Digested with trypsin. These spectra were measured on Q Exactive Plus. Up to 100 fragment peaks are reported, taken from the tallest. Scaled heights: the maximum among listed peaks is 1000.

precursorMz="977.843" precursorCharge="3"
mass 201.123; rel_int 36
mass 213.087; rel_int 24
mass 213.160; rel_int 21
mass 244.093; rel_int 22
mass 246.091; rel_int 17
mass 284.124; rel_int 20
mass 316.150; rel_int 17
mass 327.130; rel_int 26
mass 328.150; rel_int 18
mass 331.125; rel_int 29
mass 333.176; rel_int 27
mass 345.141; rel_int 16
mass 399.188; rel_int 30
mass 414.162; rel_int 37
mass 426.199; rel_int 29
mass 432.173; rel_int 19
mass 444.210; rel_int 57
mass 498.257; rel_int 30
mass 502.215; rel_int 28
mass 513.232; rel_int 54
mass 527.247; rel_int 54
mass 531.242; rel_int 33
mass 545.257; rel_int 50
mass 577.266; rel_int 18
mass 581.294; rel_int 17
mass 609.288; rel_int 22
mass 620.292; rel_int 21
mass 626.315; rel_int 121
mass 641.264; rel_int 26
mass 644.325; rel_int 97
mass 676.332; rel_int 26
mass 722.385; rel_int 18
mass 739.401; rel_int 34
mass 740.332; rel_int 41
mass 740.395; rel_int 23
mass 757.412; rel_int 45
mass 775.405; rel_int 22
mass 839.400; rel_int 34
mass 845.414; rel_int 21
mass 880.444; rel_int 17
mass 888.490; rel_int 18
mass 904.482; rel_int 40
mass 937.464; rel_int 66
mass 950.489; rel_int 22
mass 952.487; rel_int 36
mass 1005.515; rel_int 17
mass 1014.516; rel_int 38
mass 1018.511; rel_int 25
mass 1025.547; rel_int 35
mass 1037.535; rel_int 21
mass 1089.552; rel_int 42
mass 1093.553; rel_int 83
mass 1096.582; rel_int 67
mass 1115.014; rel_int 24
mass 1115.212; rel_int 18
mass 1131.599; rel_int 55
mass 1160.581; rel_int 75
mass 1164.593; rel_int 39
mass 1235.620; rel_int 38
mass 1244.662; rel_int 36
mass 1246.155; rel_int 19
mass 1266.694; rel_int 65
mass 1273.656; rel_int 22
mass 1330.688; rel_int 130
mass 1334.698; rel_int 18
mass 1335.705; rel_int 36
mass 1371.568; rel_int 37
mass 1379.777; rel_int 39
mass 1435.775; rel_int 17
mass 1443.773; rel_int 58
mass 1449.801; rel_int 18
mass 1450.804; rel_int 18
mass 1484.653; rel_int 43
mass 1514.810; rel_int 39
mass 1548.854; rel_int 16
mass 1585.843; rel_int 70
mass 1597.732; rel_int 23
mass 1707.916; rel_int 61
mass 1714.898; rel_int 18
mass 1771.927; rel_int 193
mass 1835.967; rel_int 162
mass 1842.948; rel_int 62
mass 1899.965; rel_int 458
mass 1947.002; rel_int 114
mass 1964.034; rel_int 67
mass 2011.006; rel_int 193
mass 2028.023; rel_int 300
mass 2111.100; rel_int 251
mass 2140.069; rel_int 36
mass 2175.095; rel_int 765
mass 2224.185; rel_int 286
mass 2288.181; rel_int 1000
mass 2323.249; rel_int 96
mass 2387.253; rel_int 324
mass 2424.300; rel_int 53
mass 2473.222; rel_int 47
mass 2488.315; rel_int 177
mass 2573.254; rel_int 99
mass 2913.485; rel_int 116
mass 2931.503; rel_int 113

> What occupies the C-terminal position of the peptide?
Lysine (K).

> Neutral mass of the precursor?
The m/z less the proton mass (1.00728), all multiplied by 3, is 2930.507 Da.

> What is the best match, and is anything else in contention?
  LSDQTVLFQGAGEAALGIAHLVVM(ox)AM(ox)EK: 99%

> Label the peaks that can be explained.
201.123 is b2 | 213.160 is internal VL | 244.093 is internal DQ | 316.150 is b3 | 327.130 is internal DQT-H2O | 331.125 is internal SDQ | 345.141 is internal DQT | 426.199 is b4-H2O | 432.173 is internal SDQT | 444.210 is b4 | 527.247 is b5-H2O | 545.257 is b5 | 577.266 is y5-CH4SO | 626.315 is b6-H2O | 641.264 is y5 | 644.325 is b6 | 676.332 is y6-CH4SO | 722.385 is y13++ | 739.401 is b7-H2O | 740.332 is y6 | 757.412 is b7 | 775.405 is y7-CH4SO | 839.400 is y7 | 888.490 is y8-CH4SO | 904.482 is b8 | 950.489 is y19++ | 952.487 is y8 | 1005.515 is y20-H2O++ | 1014.516 is y20++ | 1025.547 is y9-CH4SO | 1089.552 is b10 | 1096.582 is b22++ | 1244.662 is y24++ | 1246.155 is b25-H2O++ | 1266.694 is y12-CH4SO | 1273.656 is y11 | 1330.688 is y12 | 1379.777 is y13-CH4SO | 1443.773 is y13 | 1450.804 is y14-CH4SO | 1514.810 is y14 | 1585.843 is y15 | 1707.916 is y17-CH4SO | 1714.898 is y16 | 1771.927 is b18 | 1835.967 is y19-CH4SO | 1842.948 is b19 | 1899.965 is y19 | 1964.034 is y20-CH4SO | 2011.006 is y20-NH3 | 2028.023 is y20 | 2111.100 is y21-CH4SO | 2175.095 is y21 | 2224.185 is y22-CH4SO | 2288.181 is y22 | 2323.249 is y23-CH4SO | 2387.253 is y23 | 2424.300 is y24-CH4SO | 2488.315 is y24 | 2931.503 is p

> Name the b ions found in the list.
b2, b3, b4, b5, b6, b7, b8, b10, b18, b19 and b22.

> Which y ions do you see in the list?
y5, y6, y7, y8, y11, y12, y13, y14, y15, y16, y19, y20, y21, y22, y23 and y24.